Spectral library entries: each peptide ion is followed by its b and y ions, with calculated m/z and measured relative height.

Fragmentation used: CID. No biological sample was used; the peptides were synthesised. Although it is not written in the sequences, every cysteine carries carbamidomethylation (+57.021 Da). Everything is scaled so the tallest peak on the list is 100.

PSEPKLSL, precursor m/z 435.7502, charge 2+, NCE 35
- 132.102/13 [y_1]
- 185.092/21 [b_2]
- 219.134/25 [y_2]
- 270.145/2 [b_5++]
- 279.186/2 [y_5++]
- 314.135/28 [b_3]
- 326.687/7 [b_6++]
- 332.218/5 [y_3]
- 343.708/2 [y_6++]
- 370.203/91 [b_7++]
- 411.187/3 [b_4]
- 460.313/11 [y_4]
- 539.282/17 [b_5]
- 557.366/100 [y_5]
- 652.366/24 [b_6]
- 686.408/44 [y_6]
- 739.398/36 [b_7]
- 773.440/54 [y_7]

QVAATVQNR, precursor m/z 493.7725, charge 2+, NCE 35
- 228.134/27 [b_2]
- 289.162/18 [y_2]
- 344.690/9 [y_6++]
- 380.209/18 [y_7++]
- 417.220/73 [y_3]
- 471.256/27 [b_5]
- 516.289/64 [y_4]
- 617.337/100 [y_5]
- 688.374/27 [y_6]
- 759.411/64 [y_7]

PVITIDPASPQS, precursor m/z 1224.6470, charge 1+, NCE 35
- 411.260/1 [b_4]
- 418.193/2 [y_4]
- 524.344/2 [b_5]
- 586.283/49 [y_6]
- 639.371/22 [b_6]
- 701.310/26 [y_7]
- 807.461/13 [b_8]
- 814.394/3 [y_8]
- 894.493/100 [b_9]
- 915.442/8 [y_9]
- 991.546/2 [b_10]
- 1028.526/7 [y_10]
- 1119.604/26 [b_11]

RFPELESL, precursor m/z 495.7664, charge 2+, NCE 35
- 219.134/55 [y_2]
- 304.177/8 [b_2]
- 322.182/1 [b_5++]
- 348.177/12 [y_3]
- 386.703/10 [b_6++]
- 401.230/3 [b_3]
- 430.219/77 [b_7++]
- 461.261/7 [y_4]
- 530.272/11 [b_4]
- 643.356/22 [b_5]
- 687.356/10 [y_6]
- 772.399/100 [b_6]
- 859.431/46 [b_7]

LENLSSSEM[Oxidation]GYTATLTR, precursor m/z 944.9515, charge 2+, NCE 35
- 276.167/4 [y_2]
- 357.177/13 [b_3]
- 389.251/19 [y_3]
- 470.261/12 [b_4]
- 490.298/46 [y_4]
- 557.293/14 [b_5]
- 561.336/38 [y_5]
- 644.325/10 [b_6]
- 662.383/93 [y_6]
- 666.809/2 [y_12++]
- 710.325/6 [y_13++]
- 731.357/5 [b_7]
- 766.867/6 [y_14++]
- 823.888/41 [y_15++]
- 825.446/21 [y_7]
- 860.400/9 [b_8]
- 882.468/60 [y_8]
- 888.409/2 [y_16++]
- 1007.435/17 [b_9]
- 1029.503/52 [y_9]
- 1064.456/5 [b_10]
- 1158.546/42 [y_10]
- 1227.520/39 [b_11]
- 1245.578/67 [y_11]
- 1328.568/19 [b_12]
- 1332.610/88 [y_12]
- 1399.605/21 [b_13]
- 1419.642/100 [y_13]
- 1500.652/15 [b_14]
- 1532.726/12 [y_14]
- 1613.736/11 [b_15]
- 1646.769/3 [y_15]
- 1714.784/10 [b_16]